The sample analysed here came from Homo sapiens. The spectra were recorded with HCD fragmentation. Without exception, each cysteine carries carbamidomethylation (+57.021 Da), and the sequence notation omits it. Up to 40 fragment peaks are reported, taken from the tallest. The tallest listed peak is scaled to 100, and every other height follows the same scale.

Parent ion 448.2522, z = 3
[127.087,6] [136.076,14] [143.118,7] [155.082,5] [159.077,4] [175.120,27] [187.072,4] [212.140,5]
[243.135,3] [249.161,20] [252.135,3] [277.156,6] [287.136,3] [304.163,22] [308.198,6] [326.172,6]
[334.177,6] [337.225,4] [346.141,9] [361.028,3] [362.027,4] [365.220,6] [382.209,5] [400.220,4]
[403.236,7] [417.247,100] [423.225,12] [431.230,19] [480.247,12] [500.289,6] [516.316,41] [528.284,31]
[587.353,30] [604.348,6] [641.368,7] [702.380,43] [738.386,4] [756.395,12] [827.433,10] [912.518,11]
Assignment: LYGPPLDAVLER - 99%
Modified residues: none | Chemical formula: C62H99N15O18 | Precursor mass error: +4.1 ppm | Intensity explained: 90% | Cleavages seen: 10 of 11 | Source protein: ATP-dependent (S)-NAD(P)H-hydrate dehydratase (NAXD, Q8IW45) | Position in protein: 26-37 | Observed mass: 1341.735 Da | Order taken from the database: L1-Y2
Interpreted peaks:
- y1+ +R, 175.120
- y2+ +E, 304.163
- y3+ +L, 417.247
- y4+ +V, 516.316
- y5+ +A, 587.353
- y6+ +D, 702.380
- y8+ +PL, 912.518
- b2+ +LY, 277.156
- b3+ +G, 334.177
- b4+ +P, 431.230
- b5+ +P, 528.284
- b6+ +L, 641.368
- b7+ +D, 756.395
- b8+ +A, 827.433
- y2-NH3+, 287.136
- y3-NH3+, 400.220
- b7-H2O+, 738.386
- a2+, 249.161
- a4+, 403.236
- a5+, 500.289
- internal-GP-CO, 127.087
- internal-GP, 155.082
- internal-DA-CO, 159.077
- internal-DA, 187.072
- internal-LE, 243.135
- internal-GPP, 252.135
- internal-PPL, 308.198
- internal-PLD, 326.172
- internal-GPPL, 365.220
- internal-PPLD, 423.225
- imm Y, 136.076